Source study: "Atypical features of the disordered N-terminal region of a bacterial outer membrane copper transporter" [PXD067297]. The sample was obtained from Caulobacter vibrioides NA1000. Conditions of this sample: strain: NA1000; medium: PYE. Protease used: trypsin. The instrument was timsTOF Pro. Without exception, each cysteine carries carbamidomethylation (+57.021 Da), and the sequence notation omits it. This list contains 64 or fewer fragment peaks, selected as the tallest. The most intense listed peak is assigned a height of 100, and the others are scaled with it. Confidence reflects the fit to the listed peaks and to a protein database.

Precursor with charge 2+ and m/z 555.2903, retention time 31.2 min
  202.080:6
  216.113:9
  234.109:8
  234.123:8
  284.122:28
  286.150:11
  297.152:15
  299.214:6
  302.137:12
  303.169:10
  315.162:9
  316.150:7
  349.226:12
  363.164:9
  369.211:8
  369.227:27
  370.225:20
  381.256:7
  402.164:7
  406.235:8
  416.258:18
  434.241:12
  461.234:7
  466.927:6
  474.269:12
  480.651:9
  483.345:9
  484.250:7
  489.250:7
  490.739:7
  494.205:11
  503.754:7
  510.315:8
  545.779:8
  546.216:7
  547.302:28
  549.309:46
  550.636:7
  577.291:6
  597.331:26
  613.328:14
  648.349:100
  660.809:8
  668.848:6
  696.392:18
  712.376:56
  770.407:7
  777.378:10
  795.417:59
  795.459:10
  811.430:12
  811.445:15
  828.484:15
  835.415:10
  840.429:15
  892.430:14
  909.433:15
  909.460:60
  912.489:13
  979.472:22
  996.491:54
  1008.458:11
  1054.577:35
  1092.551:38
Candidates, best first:
#1 LSNFTMIQR [more likely than not, 65%]
#2 ISNFTMIQR [less likely, 30%]
Precursor neutral mass: 1108.566 Da
Ions assigned (best match): 286.150 (y2-NH3); 297.152 (b3-H2O); 315.162 (b3); 363.164 (internal NFT); 416.258 (y3); 494.205 (internal NFTM); 547.302 (y4); 648.349 (y5); 795.417 (y6); 892.430 (y7-NH3); 909.460 (y7); 979.472 (y8-NH3); 996.491 (y8)